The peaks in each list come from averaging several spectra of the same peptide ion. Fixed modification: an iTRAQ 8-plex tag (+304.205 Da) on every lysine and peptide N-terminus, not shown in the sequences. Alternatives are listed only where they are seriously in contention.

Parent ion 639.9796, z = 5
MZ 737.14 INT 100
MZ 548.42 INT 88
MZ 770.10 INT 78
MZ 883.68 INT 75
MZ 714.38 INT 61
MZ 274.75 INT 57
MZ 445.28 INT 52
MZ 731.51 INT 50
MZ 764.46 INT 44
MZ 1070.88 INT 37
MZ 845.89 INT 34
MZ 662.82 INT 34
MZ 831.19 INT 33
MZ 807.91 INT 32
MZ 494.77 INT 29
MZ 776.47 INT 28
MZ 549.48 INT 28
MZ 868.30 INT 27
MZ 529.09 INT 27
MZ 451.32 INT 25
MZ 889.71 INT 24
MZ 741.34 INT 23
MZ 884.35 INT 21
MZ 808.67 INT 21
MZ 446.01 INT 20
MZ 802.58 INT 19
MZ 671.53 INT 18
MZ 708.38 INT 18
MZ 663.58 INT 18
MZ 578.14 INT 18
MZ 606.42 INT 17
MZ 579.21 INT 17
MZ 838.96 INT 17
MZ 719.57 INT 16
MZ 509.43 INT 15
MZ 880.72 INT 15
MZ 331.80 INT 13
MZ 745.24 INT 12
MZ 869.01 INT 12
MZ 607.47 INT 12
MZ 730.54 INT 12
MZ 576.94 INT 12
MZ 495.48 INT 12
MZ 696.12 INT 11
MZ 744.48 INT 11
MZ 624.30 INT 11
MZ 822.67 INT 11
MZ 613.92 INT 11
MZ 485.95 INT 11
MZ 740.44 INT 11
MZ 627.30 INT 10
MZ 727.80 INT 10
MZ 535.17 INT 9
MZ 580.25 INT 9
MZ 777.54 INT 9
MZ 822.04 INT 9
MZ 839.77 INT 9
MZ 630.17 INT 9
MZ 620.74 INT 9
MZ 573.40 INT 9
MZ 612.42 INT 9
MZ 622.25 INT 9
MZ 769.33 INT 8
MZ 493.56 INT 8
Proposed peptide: LMLNLVSDFQQNKPLALNPK
Certainty: 99%
Modifications: only the fixed ones | Molecular formula: C124[13C]21H243N36[15N]3O38S | Explained intensity: 44% | Bond coverage: 9 of 19 | Organism: Arabidopsis thaliana | Residues whose order the peaks leave open: L1-M2, L3-N4, S7-F9, Q10-N12, P14-N18
Assignments: 451.32 y1, 548.42 y2, 274.75 y2²⁺, 529.09 y7²⁺, 745.24 y8²⁺, 620.74 y11³⁺, 737.14 y14³⁺, 770.10 y15³⁺, 807.91 y16³⁺, 883.68 y18³⁺, 776.47 b4, 889.71 b5, 1070.88 b13²⁺, 662.82 y3 or b3, 845.89 y17³⁺ or b12-H2O²⁺, 777.54 b4 M+1

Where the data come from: Taxon: Arabidopsis thaliana. For these spectra the fragmentation method was CID. MS2 resolution: low (0.5 m/z tolerance).